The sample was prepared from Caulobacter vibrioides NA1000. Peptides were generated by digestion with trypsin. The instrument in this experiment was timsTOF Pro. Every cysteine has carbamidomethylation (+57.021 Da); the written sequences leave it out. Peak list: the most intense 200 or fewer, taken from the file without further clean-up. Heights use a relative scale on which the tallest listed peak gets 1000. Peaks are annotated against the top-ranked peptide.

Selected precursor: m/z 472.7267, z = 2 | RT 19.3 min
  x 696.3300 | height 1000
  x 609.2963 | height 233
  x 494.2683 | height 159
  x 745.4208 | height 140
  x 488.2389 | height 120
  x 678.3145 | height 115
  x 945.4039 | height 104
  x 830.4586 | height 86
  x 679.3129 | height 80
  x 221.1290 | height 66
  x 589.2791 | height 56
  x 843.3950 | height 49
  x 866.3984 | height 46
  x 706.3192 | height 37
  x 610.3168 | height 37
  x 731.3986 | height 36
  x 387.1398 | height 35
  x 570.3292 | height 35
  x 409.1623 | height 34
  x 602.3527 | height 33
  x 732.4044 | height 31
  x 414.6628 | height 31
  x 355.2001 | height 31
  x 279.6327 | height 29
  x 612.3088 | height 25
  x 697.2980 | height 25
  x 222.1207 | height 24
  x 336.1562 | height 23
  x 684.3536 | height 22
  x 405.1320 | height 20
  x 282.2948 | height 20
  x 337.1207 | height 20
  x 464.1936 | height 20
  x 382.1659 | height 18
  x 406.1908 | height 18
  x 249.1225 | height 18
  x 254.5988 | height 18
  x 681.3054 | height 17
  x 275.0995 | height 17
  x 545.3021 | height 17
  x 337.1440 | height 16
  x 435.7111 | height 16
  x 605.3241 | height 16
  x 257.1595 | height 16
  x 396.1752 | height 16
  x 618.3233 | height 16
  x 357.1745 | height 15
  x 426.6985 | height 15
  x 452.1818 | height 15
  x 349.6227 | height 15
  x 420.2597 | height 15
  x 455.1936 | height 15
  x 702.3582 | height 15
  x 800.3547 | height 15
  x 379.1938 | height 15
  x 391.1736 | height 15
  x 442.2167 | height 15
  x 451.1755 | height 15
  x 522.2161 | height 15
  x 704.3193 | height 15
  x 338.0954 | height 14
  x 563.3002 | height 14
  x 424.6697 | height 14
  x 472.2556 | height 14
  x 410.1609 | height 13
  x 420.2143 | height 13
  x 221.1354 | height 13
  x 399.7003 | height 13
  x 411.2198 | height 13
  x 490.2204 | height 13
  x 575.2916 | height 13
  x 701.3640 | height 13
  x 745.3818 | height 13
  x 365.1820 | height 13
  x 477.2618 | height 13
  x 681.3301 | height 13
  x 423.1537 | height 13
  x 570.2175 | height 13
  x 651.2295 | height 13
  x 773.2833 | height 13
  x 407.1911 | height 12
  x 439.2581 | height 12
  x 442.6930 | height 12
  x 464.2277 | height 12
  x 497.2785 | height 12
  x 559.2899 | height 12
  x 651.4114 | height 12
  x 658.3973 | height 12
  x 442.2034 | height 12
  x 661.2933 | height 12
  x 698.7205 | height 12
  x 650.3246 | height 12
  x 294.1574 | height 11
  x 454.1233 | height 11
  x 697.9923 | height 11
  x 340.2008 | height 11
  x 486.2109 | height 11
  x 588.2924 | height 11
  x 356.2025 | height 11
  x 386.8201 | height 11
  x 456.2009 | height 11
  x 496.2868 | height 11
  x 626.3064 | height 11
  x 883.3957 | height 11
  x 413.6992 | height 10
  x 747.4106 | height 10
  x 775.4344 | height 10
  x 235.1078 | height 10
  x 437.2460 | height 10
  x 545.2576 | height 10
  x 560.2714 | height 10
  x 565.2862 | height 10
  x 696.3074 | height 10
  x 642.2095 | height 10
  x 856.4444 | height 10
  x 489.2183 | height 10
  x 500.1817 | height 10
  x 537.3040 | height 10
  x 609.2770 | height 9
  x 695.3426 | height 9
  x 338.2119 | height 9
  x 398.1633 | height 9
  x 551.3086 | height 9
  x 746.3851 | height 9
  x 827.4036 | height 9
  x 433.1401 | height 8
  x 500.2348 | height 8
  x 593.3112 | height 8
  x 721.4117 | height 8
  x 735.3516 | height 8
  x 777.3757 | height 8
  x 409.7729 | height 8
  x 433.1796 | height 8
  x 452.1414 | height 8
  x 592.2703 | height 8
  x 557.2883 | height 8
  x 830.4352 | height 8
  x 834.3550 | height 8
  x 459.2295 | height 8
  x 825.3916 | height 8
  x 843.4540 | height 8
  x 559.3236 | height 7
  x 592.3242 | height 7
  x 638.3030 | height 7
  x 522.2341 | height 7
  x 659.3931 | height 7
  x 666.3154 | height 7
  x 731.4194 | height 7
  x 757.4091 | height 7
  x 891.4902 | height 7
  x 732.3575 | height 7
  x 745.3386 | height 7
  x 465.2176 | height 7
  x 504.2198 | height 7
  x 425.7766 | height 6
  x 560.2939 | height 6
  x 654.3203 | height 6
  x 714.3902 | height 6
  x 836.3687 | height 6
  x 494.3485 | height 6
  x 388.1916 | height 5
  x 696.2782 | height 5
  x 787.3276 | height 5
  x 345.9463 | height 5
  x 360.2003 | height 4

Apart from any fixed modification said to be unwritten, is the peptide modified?
Affirmative: deamidation on N4.

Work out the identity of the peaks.
a2 = 221.1290; int FS = 235.1078; b2 = 249.1225; y2-NH3 = 257.1595; b3 = 336.1562; y3-NH3 = 420.2143; y3 = 437.2460; b4 = 451.1755; y4 = 494.2683; y5-NH3 = 592.2703; y5 = 609.2963; y6-H2O = 678.3145; y6-H2O iso1 = 679.3129; y6 = 696.3300; y7-H2O = 825.3916; y7 = 843.3950

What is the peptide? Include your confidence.
  TFSN[+0.9840]GYVR - high

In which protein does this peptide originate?
TonB-dependent receptor (CCNA_03249, A0A0H3CBW4), residues 250 to 257.